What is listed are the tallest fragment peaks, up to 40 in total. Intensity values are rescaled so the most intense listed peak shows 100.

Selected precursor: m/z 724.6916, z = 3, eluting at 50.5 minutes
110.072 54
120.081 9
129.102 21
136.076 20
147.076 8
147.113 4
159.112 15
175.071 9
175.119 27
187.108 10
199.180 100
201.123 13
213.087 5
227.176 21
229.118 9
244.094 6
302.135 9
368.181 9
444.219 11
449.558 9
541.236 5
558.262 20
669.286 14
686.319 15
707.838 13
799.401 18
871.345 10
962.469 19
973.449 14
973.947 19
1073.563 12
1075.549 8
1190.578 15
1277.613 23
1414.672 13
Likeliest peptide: LISVDTEHSDIYLQNGPDR (99%)
Elemental formula: C93H146N26O34
Calculated mass: 2171.0495 Da
Bonds covered: 11 of 18
Assignments:
110.07	imm(H)
136.08	imm(Y)
159.11	internal SV-CO
175.12	y_1
187.11	internal SV
199.18	a_2
201.12	internal IS
213.09	internal PD
227.18	b_2
229.12	internal DI
302.14	internal SVD
444.22	y_4
541.24	y_5-NH3
558.26	y_5
669.29	y_6-NH3
686.32	y_6
707.84	y_12^2+
799.40	y_7
962.47	y_8
973.45	y_17^2+
973.95	y_17^2+ 13C
1075.55	y_9
1190.58	y_10
1277.61	y_11
1414.67	y_12

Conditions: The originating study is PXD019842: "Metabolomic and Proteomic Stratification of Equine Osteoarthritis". Sample organism: Equus caballus. Digestion protease: trypsin. The measurements were made on Q Exactive.